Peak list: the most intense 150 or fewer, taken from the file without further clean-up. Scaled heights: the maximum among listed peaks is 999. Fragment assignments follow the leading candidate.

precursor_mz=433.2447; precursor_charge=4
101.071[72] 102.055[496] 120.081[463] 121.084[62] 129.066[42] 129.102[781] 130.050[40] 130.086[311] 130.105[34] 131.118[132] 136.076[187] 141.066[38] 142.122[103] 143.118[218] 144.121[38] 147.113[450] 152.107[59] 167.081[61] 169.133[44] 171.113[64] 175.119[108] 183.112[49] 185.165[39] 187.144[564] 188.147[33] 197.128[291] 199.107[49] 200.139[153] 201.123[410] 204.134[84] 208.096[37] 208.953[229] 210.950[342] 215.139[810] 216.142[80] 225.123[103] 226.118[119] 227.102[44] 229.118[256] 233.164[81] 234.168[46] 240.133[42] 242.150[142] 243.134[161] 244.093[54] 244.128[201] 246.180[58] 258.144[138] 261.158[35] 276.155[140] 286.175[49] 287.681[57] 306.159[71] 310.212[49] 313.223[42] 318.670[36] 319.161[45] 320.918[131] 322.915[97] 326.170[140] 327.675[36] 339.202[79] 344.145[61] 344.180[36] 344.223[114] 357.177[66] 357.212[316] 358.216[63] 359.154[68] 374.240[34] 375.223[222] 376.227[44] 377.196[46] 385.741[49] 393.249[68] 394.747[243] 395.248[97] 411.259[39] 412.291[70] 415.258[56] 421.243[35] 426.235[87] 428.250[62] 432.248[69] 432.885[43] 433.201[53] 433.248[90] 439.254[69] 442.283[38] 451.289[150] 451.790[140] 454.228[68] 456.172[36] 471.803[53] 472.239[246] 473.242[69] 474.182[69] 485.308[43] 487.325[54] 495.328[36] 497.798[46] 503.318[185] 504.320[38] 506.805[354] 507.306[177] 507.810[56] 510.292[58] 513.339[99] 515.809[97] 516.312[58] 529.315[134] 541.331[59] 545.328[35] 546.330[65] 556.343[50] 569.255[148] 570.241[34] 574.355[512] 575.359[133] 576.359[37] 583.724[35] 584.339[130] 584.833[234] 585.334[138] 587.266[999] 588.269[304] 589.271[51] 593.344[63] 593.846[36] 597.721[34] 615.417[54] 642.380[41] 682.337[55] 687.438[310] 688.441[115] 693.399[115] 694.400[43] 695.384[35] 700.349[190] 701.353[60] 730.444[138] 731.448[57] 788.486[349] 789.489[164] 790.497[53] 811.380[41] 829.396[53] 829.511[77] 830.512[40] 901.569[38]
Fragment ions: immonium E (102.055), y1-H2O (129.102), y1-NH3 (130.086), y1-H2O M+1 (130.105), y1 (147.113), b2-H2O (226.118), b2-NH3 (227.102), b2 (244.128), y2-H2O (258.144), y2 (276.155), internal TLA (286.175), y5++ (287.681), internal LAK (313.223), internal ELT-H2O (326.170), b3-H2O (339.202), internal DID (344.145), internal ELT (344.180), y6++ (344.223), b3 (357.212), b3 M+1 (358.216), y3 (375.223), y3 M+1 (376.227), y7-H2O++ (385.741), y7++ (394.747), y7++ M+1 (395.248), internal LAKV (412.291), internal AKVE (428.250), y8-H2O++ (442.283), y8++ (451.289), y8++ M+1 (451.790), b4-H2O (454.228), b4 (472.239), b4 M+1 (473.242), y4-H2O (485.308), y4 (503.318), y4 M+1 (504.320), y9-H2O++ (506.805), y9-H2O++ M+1 (507.306), y9-H2O++ M+2 (507.810), y9++ (515.809), y9++ M+1 (516.312), y5-H2O (556.343), b5-H2O (569.255), b5-NH3 (570.241), y5 (574.355), y5 M+1 (575.359), y5 M+2 (576.359), b5 (587.266), b5 M+1 (588.269), b5 M+2 (589.271), b6-H2O (682.337), y6 (687.438), y6 M+1 (688.441), b6 (700.349), b6 M+1 (701.353), y7 (788.486), y7 M+1 (789.489), y7 M+2 (790.497), b7-H2O (811.380), b7 (829.396), y8 (901.569)
Peptide matches:
1. KDIDDLELTLAKVEK - 0.99
Modified residues: none
Theoretical neutral mass: 1728.9509 Da
Residues whose order the peaks leave open: K1-D2

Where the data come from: The sample was taken from Homo sapiens. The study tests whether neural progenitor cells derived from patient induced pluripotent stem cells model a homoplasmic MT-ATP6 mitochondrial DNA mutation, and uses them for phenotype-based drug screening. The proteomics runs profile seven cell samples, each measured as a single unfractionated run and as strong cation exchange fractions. The sample: method: strong cation exchange fractionation; extract: strong cation exchange peptide fraction; fraction: SCX fraction 5. The peptides come from proteins digested with trypsin. MS/MS fragmentation: HCD.